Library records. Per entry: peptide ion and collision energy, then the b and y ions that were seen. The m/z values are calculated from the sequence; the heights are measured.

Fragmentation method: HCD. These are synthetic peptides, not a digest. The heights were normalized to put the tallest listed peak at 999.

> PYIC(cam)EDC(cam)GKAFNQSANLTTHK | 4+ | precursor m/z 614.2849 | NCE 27
147.113	467	y1
261.123	800	b2
284.172	293	y2
357.201	211	y6++
374.207	230	b3
385.219	201	y3
392.719	202	y7++
436.235	119	y8++
486.267	871	y4
487.260	215	y13+++
534.238	171	b4
671.284	380	b11++
713.394	999	y6
728.305	225	b12++
730.386	192	y13++
732.005	166	y19+++
784.431	541	y7
786.360	214	y20+++
871.463	434	y8

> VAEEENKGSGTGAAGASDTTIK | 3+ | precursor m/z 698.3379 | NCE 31
147.113	78	y1
171.113	621	b2
260.197	64	y2
300.155	164	b3
361.245	69	y3
368.198	17	y7++
396.709	12	y8++
429.198	93	b4
429.204	93	b8++
432.227	57	y9++
462.292	164	y4
467.746	9	y10++
472.720	5	b9++
496.256	4	y11++
501.230	20	b10++
546.780	8	y12++
551.754	33	b11++
558.241	74	b5
577.319	87	y5
580.265	109	b12++
615.784	86	b13++
647.318	10	y15++
651.302	19	b14++
664.351	320	y6
672.284	33	b6
679.813	14	b15++
711.365	53	y16++
735.388	214	y7
758.847	7	b17++
768.387	84	y17++
792.410	999	y8
800.378	12	b7
832.908	75	y18++
857.400	27	b8
863.447	495	y9
897.429	140	y19++
934.484	91	y10
944.432	59	b9
961.951	259	y20++
991.505	158	y11
997.469	171	y21++
1001.453	29	b10
1092.553	17	y12
1102.501	22	b11
1149.575	32	y13
1159.523	28	b12
1230.560	27	b13
1236.607	22	y14
1293.628	88	y15
1421.723	6	y16

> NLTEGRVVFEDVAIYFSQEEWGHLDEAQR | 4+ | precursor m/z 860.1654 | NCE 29
175.119	82	y1
228.134	295	b2
303.178	45	y2
329.182	65	b3
374.215	76	y3
434.717	30	y7++
458.225	18	b4
463.228	57	y8++
503.257	115	y4
508.780	28	b9++
556.268	49	y9++
573.301	56	b10++
618.284	106	y5
620.789	45	y10++
630.815	602	b11++
632.283	47	y15+++
671.347	94	b6
680.349	295	b12++
685.310	83	y11++
715.867	292	b13++
731.368	142	y6
749.339	89	y12++
770.416	68	b7
772.409	59	b14++
792.856	525	y13++
866.390	749	y14++
868.427	109	y7
869.484	215	b8
925.449	214	y8
947.921	999	y15++
970.991	48	b17++
994.146	37	y25+++
1004.463	470	y16++
1016.552	83	b9
1037.160	75	y26+++
1039.982	488	y17++
1070.842	273	y27+++
1089.516	56	y18++
1111.528	161	y9
1145.595	56	b10
1147.030	49	y19++
1240.571	71	y10
1260.622	286	b11
1359.690	59	b12
1369.613	45	y11
1430.727	188	b13
1543.812	44	b14
1584.704	44	y13

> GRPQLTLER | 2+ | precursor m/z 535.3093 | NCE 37
175.119	629	y1
214.130	342	b2
220.124	7	b4++
276.666	7	b5++
304.162	27	y2
311.183	11	b3
327.190	57	b6++
383.732	12	b7++
417.246	43	y3
428.748	311	y7++
439.241	68	b4
448.253	6	b8++
506.799	37	y8++
518.293	166	y4
552.325	77	b5
631.377	258	y5
653.373	150	b6
759.436	160	y6
766.457	135	b7
856.489	999	y7
895.500	237	b8

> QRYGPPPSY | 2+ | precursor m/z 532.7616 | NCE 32
182.081	341	y1
253.130	27	b4++
269.113	31	y2
285.167	102	b2
301.656	999	b5++
350.182	855	b6++
366.166	151	y3
398.709	120	b7++
442.225	43	b8++
448.230	31	b3
463.219	289	y4
505.252	513	b4
560.271	79	y5
602.305	393	b5
617.293	11	y6
699.357	135	b6
780.356	10	y7
883.442	166	b8
936.457	23	y8

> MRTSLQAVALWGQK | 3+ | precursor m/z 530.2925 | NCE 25
147.113	77	y1
275.171	33	y2
295.160	38	b5++
316.182	40	y5++
332.193	186	y3
351.700	54	y6++
359.189	269	b6++
394.708	431	b7++
401.235	120	y7++
436.753	16	y8++
444.242	243	b8++
476.229	64	b4
479.761	145	b9++
500.782	25	y9++
518.272	475	y4
536.303	35	b10++
589.313	290	b5
629.342	36	b11++
631.356	438	y5
702.393	999	y6
717.371	253	b6
788.408	616	b7
801.462	309	y7
872.499	291	y8
887.477	91	b8
958.514	115	b9
1000.557	14	y9
1071.598	39	b10

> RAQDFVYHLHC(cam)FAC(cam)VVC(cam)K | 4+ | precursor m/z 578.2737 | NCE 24
136.075	208	imm Y
147.113	206	y1
253.144	19	y4++
307.143	336	y2
309.653	61	b5++
333.159	196	y5++
359.188	49	b6++
368.678	90	y6++
406.212	393	y3
423.216	81	b10+++
440.719	57	b7++
442.212	52	y7++
471.231	799	b4
476.559	539	b11+++
477.555	108	y11+++
505.280	484	y4
509.249	167	b8++
522.227	405	y8++
525.582	854	b12+++
531.909	275	y12+++
549.261	969	b13+++
564.932	142	y13+++
565.791	145	b9++
590.757	74	y9++
602.605	361	b14+++
613.955	488	y14+++
618.299	755	b5
634.320	715	b10++
635.628	130	b15+++
647.299	237	y10++
665.311	989	y5
714.336	365	b11++
715.828	456	y11++
717.368	411	b6
736.348	702	y6
787.870	182	b12++
797.360	999	y12++
823.388	315	b13++
846.894	303	y13++
880.431	99	b7
883.416	185	y7
903.404	115	b14++
920.428	46	y14++
952.938	88	b15++
1002.472	56	b16++
1043.447	45	y8
1130.574	38	b9
1180.506	41	y9

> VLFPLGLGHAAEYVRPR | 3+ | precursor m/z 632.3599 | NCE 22
175.119	5	y1
213.160	324	b2
345.706	4	y5++
360.228	130	b3
457.281	6	b4
481.264	5	y8++
549.794	9	y9++
570.365	9	b5
578.305	40	y10++
603.338	4	b12++
634.847	23	y11++
663.357	103	y12++
690.405	4	y5
719.899	52	y13++
740.471	4	b7
768.426	999	y14++
841.960	434	y15++
898.502	34	y16++

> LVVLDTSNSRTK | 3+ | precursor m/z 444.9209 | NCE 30
147.113	106	y1
213.160	613	b2
312.228	41	b3
346.688	51	y6++
397.212	208	y7++
404.262	27	y3
454.725	441	y8++
491.294	94	y4
511.267	665	y9++
560.801	999	y10++
605.337	131	y5
610.336	238	y11++
641.387	314	b6
692.369	211	y6
793.416	328	y7
908.443	726	y8
1021.527	181	y9

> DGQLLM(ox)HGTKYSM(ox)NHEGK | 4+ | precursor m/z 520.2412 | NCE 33
147.113	659	y1
173.056	759	b2
204.134	931	y2
301.114	650	b3
333.177	203	y3
409.677	102	y7++
468.882	503	y12+++
470.236	162	y4
485.227	174	b9++
491.208	408	y8++
517.894	812	y13+++
555.256	254	y9++
555.589	612	y14+++
584.279	222	y5
593.284	879	y15+++
605.780	155	y10++
634.290	844	y11++
702.820	999	y12++
731.314	242	y6
776.338	285	y13++
818.346	265	y7
832.880	265	y14++
981.409	155	y8

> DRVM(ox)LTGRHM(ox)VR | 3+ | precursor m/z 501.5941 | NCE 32
175.119	999	y1
259.623	56	b4++
272.135	205	b2
274.187	99	y2
279.644	110	y4++
366.689	49	b6++
371.204	80	b3
386.206	151	y6++
436.730	104	y7++
473.250	481	b8++
493.272	284	y8++
518.239	115	b4
541.780	120	b9++
558.282	422	y4
566.789	277	y9++
615.298	121	b10++
616.324	327	y10++
664.832	139	b11++

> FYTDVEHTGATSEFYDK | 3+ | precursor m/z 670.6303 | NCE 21
147.113	5	y1
311.139	171	b2
412.187	22	b3
425.203	6	y3
445.201	7	y7++
497.219	8	b8++
527.214	8	b4
559.754	7	y10++
561.249	13	b10++
572.271	7	y4
611.772	9	b11++
626.282	5	b5
628.283	13	y11++
692.804	32	y12++
701.314	7	y5
719.810	3	b13++
742.339	36	y13++
788.346	14	y6
799.852	109	y14++
850.376	999	y15++
889.394	16	y7
892.384	4	b7
931.908	122	y16++
932.389	101	b16++
960.431	6	y8
1017.452	16	y9
1118.500	12	y10
1121.490	5	b10
1255.559	4	y11

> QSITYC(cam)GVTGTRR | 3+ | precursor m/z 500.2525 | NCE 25
175.119	35	y1
216.098	45	b2
245.148	5	y4++
295.672	16	y5++
329.182	9	b3
345.206	8	y6++
373.717	102	y7++
430.230	6	b4
453.732	469	y8++
489.289	8	y4
535.264	773	y9++
585.788	999	y10++
590.337	11	y5
642.330	381	y11++
685.846	184	y12++

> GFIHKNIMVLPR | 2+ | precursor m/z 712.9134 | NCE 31
175.119	120	y1
205.097	110	b2
272.172	202	y2
385.256	127	y3
455.240	306	b4
484.324	97	y4
485.797	97	y8++
554.326	874	y9++
583.335	182	b5
610.868	164	y10++
615.365	246	y5
684.403	43	y11++
697.378	70	b6
728.449	214	y6
810.462	44	b7
842.492	999	y7
941.503	31	b8
970.587	832	y8
1040.571	73	b9
1107.646	367	y9
1153.655	68	b10
1220.730	29	y10